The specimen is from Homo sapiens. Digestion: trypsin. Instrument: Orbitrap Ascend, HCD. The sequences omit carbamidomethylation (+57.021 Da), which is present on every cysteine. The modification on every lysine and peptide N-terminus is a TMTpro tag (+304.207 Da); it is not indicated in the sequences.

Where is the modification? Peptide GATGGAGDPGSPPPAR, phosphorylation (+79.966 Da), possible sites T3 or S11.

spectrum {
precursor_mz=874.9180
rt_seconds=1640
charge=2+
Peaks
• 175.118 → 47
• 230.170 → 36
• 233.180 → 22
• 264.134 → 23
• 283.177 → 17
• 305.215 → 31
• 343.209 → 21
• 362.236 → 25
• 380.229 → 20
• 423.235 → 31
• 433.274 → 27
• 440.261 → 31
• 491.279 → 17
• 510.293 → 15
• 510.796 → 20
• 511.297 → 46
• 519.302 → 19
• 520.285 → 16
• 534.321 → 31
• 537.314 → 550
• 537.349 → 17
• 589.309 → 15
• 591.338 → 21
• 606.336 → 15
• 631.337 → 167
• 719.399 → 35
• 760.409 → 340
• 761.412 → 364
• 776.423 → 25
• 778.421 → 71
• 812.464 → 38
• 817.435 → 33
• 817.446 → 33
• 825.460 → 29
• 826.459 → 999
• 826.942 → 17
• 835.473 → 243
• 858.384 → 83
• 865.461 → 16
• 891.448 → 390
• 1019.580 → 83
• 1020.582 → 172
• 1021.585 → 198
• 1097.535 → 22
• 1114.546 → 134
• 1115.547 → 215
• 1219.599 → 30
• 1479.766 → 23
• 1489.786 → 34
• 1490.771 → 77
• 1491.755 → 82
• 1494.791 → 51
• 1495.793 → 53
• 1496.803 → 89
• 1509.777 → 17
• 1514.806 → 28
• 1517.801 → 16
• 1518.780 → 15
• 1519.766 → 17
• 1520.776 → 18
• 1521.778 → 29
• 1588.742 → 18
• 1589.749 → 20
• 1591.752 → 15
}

With the modification at S11, the peptide reads GATGGAGDPGS[Phospho]PPPAR. Modification at S11 explains b6 at 719.399, y8 at 858.384 and b8 at 891.448; modification at T3 does not.

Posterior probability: 99%
Ions assigned: 175.118 is y1, 305.215 is cleaved tag, 343.209 is y3, 362.236 is b1, 423.235 is y4-17, 433.274 is b2, 440.261 is y4, 520.285 is y5-17, 534.321 is b3, 537.314 is y5, 591.338 is b4, 606.336 is y6-98, 719.399 is b6, 760.409 is y8-98, 776.423 is b7, 858.384 is y8, 891.448 is b8, 1114.546 is b11-98